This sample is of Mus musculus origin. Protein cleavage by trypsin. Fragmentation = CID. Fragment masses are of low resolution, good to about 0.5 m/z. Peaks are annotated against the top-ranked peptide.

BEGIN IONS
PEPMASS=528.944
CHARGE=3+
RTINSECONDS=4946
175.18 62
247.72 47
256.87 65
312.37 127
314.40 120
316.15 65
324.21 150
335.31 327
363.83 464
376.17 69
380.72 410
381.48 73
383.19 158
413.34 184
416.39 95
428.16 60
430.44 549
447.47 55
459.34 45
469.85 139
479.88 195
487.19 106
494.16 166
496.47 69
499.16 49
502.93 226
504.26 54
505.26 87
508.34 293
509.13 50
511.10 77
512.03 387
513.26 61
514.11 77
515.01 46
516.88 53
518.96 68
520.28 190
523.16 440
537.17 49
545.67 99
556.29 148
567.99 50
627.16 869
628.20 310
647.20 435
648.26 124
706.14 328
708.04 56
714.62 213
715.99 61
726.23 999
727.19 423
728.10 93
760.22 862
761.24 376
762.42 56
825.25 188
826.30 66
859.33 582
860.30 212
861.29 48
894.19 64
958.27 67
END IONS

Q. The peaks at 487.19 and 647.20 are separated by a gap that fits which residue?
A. A gap of 160.01 fits cysteine (C) with carbamidomethylation, residue mass 160.03.

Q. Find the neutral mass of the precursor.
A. The m/z less the proton mass (1.00728), all multiplied by 3, is 1583.810 Da.

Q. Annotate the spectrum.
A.
| m/z | ion |
|---|---|
| 383.19 | y3+ |
| 512.03 | y4+ |
| 627.16 | y5+ |
| 314.40 | y5++ |
| 726.23 | y6+ |
| 363.83 | y6++ |
| 825.25 | y7+ |
| 413.34 | y7++ |
| 469.85 | y8++ |
| 487.19 | b2+ |
| 647.20 | b3+ |
| 324.21 | b3++ |
| 760.22 | b4+ |
| 380.72 | b4++ |
| 859.33 | b5+ |
| 430.44 | b5++ |
| 958.27 | b6+ |
| 479.88 | b6++ |
| 537.17 | b7++ |
| 706.14 | b10++ |
| 494.16 | y4-H2O+ |
| 523.16 | precursor-H2O+++ |
| 628.20 | y5+ isotope |
| 648.26 | b3+ isotope |
| 727.19 | y6+ isotope |
| 761.24 | b4+ isotope |
| 826.30 | y7+ isotope |
| 860.30 | b5+ isotope |

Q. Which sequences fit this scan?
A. [TMT6plex]-WAC[Carbamidomethyl]LVVDEAHR
Estimated probability: 99%

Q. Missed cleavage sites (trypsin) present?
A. Zero missed sites.

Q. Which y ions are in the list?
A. y3, y4, y5, y6, y7 and y8.